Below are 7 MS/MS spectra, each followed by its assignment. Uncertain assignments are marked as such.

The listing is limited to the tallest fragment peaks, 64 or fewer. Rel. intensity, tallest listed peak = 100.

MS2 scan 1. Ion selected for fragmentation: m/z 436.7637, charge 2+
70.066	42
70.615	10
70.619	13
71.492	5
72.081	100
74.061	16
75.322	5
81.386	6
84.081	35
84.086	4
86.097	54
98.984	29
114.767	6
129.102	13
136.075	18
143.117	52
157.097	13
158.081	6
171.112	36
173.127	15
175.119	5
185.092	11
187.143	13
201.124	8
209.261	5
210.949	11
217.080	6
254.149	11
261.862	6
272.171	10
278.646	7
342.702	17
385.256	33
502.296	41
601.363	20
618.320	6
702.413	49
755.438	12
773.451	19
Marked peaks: -
Candidate peptides: not identified

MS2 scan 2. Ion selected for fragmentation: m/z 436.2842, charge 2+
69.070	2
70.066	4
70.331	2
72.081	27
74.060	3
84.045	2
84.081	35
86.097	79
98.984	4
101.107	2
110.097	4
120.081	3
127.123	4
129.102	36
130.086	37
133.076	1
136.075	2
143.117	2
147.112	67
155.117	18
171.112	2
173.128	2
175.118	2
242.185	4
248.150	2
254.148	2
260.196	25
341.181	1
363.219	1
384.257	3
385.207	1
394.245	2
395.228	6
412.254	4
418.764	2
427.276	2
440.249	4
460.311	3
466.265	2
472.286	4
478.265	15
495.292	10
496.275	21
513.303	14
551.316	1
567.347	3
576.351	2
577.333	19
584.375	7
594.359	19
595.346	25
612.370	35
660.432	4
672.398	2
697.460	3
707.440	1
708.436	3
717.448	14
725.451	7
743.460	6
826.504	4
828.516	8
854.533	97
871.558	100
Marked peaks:
ion	m/z
y1 +K	147.112
y2 +I	260.196
y4 +TV	460.311
y6 +SI	660.432
y7 +G	717.448
b1 +[+26.0157]-K	155.117
b4 +GSI	412.254
b5 +T	513.303
b6 +V	612.370
b7 +I	725.451
y1-H2O	129.102
y1-NH3	130.086
y2-H2O	242.185
b4-H2O	394.245
b4-NH3	395.228
b5-H2O	495.292
b5-NH3	496.275
b5-H2O 2+	248.150
b6-H2O	594.359
b6-NH3	595.346
b7-H2O	707.440
a1	127.123
a4	384.257
a6	584.375
a7	697.460
precursor-H2O 2+	427.276
precursor	871.558
Imm-V	72.081
Imm-T	74.060
Imm-K-NH3	84.081
Imm-L/I	86.097
Imm-K	101.107
Candidate peptides:
* [+26.0157]-KGSITVIK	strong, 90%

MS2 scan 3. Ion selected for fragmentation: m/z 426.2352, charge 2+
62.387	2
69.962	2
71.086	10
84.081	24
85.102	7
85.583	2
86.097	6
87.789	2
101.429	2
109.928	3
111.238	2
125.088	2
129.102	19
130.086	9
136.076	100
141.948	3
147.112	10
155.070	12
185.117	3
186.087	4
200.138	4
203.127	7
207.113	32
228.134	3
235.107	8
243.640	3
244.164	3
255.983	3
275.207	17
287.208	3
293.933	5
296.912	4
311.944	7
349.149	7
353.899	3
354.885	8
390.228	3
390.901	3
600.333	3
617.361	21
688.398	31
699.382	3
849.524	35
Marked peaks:
ion	m/z
y1 +K	147.112
y2 +K	275.207
y5 +NLD	617.361
y6 +A	688.398
b2 +YA	235.107
b3 +N	349.149
y1-H2O	129.102
y1-NH3	130.086
y5-NH3	600.333
a2	207.113
internal-AN	186.087
internal-NL-CO	200.138
internal-NL	228.134
Imm-K-NH3	84.081
Imm-L/I	86.097
Imm-Y	136.076
Candidate peptides:
* YANLDKK	very strong, 99%

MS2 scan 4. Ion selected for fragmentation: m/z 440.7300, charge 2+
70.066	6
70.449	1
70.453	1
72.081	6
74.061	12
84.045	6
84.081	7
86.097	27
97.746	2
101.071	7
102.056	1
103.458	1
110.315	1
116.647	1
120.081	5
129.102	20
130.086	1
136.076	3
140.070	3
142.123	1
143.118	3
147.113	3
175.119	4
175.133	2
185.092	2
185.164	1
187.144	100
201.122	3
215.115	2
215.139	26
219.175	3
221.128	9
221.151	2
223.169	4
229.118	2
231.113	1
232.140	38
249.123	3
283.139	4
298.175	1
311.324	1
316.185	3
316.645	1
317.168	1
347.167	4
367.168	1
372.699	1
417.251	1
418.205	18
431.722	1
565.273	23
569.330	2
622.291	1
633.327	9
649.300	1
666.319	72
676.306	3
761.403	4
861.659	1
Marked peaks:
ion	m/z
y1 +R	175.119
y2 +G	232.140
y3 +D	347.167
y4 +A	418.205
y5 +F	565.273
y5 2+	283.139
y6 +T	666.319
b2 +TL	215.139
b3 +T	316.185
y2-NH3	215.115
b3-H2O	298.175
a1	74.061
a2	187.144
precursor-H2O 2+	431.722
internal-TF-CO	221.128
internal-TF-H2O	231.113
internal-TF	249.123
Imm-L/I	86.097
Imm-F	120.081
Candidate peptides:
* TLTFADGR	very strong, 99%

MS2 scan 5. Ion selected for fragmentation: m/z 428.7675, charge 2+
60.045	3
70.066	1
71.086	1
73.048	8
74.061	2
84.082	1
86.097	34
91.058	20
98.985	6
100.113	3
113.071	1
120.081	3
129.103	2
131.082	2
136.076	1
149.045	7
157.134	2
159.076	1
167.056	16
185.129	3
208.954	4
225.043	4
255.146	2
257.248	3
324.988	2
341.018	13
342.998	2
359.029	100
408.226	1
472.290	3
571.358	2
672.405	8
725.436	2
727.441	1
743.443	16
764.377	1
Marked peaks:
ion	m/z
Imm-L/I	86.097
Candidate peptides:
* [+28.0313]-AVEAAIVR	very weak, 25%

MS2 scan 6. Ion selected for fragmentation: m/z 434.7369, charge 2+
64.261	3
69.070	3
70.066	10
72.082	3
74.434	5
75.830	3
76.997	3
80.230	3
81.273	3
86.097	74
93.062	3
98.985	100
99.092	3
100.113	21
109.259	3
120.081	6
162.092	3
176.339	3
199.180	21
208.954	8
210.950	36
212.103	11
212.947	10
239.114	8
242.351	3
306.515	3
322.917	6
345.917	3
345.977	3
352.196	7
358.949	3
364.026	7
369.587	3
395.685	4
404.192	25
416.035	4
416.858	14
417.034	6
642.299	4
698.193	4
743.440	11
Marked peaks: -
Candidate peptides: no peptide assigned

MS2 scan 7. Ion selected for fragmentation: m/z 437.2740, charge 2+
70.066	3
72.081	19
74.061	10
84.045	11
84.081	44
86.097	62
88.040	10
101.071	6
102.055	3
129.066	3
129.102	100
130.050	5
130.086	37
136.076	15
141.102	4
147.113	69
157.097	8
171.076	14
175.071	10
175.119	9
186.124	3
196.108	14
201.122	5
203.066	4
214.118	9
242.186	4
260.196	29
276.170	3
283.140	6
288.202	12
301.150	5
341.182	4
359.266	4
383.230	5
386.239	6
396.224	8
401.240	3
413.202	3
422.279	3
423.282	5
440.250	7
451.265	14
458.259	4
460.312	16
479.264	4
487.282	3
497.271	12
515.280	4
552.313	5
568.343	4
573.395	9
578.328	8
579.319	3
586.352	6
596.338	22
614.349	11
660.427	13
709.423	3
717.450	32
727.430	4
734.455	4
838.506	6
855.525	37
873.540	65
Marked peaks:
ion	m/z
y1 +K	147.113
y2 +I	260.196
y3 +V	359.266
y4 +T	460.312
y5 +I	573.395
y6 +S	660.427
y7 +G	717.450
b1 +[+27.9949]-K	157.097
b2 +G	214.118
b3 +S	301.150
b5 +IT	515.280
b6 +V	614.349
b7 +I	727.430
y1-NH3	130.086
y2-H2O	242.186
b2-H2O	196.108
b3-H2O	283.140
b4-H2O	396.224
b5-H2O	497.271
b6-H2O	596.338
b7-H2O	709.423
a1	129.102
a2	186.124
a6	586.352
precursor	873.540
internal-SI	201.122
internal-SITV	401.240
Imm-V	72.081
Imm-T	74.061
Imm-K-NH3	84.081
Imm-L/I	86.097
Candidate peptides:
* [+27.9949]-KGSITVIK	strong, 90%

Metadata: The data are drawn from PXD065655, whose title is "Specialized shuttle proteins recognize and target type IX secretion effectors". Taxon: Flavobacterium johnsoniae. Recorded for this sample: strain: CJ1827 (streptomycin-resistant derivative of ATCC 17061); material: cell lysate; medium: Casitone Yeast Extract (CYE); extract: anti-GFP co-immunoprecipitation after DSSO cross-linking. The enzyme used for digestion was trypsin. Mass spectrometer: Q Exactive Plus. Fragments with a clear isotope pattern were recalculated as singly charged ions.